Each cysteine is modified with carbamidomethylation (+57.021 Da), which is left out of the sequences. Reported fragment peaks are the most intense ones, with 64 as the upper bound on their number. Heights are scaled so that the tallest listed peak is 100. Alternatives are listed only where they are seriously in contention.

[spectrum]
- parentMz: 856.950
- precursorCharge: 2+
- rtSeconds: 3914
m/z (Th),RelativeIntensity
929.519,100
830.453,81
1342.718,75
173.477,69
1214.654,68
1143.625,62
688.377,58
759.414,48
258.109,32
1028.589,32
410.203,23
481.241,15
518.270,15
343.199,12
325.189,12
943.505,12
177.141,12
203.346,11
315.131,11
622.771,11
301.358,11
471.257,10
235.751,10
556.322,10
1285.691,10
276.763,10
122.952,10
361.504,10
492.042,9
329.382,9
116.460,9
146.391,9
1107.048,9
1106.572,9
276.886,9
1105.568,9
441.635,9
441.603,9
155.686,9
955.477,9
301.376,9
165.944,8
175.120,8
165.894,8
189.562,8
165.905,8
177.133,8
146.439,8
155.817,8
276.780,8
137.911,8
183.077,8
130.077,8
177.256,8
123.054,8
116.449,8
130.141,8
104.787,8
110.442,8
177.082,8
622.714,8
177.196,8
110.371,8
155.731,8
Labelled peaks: 175.12 y1, 518.27 y4, 688.38 y6, 759.41 y7, 830.45 y8, 929.52 y9, 1028.59 y10, 1143.63 y11, 1214.65 y12, 1285.69 y13, 1342.72 y14, 258.11 b3, 183.08 b2-H2O, 410.20 b5-H2O, 481.24 b6-H2O, 315.13 int(GAAD), 343.20 int(AGIT)
Ranking:
* EAGIGAADVVAAGITNQR - high, 99%
Mods: none | Elemental formula: C71H121N23O26 | Share of listed intensity explained: 58% | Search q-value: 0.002 | Species: Nitratidesulfovibrio vulgaris | Observed mass: 1711.885 Da | Order not fixed by the main ion series: E1-G3, G13-I14, T15-Q17

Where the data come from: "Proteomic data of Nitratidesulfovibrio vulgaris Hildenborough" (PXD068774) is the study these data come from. The biological source of the sample is Nitratidesulfovibrio vulgaris str. Hildenborough. The study examines how the sulfonamide antibiotic sulfamethoxazole (SMX) affects the physiology and proteome of the sulfate-reducing bacterium Nitratidesulfovibrio vulgaris Hildenborough, which transforms SMX anaerobically. Triplicate cultures grown on hydrogen plus acetate with sulfate, with or without 100 µM SMX, and SMX cultures grown with lactate and sulfate were harvested in stationary phase for label-free shotgun proteomics. Conditions of this sample: strain: Hildenborough DSM 644; material: whole cell pellet; treatment: no sulfamethoxazole; dose: 0 µM; medium: hydrogen, acetate, sulfate; time: day 31, late stationary phase; extract: tryptic digest of crude extract. Enzymatic digestion was performed using trypsin. Mass spectrometer Orbitrap Fusion, fragmentation HCD.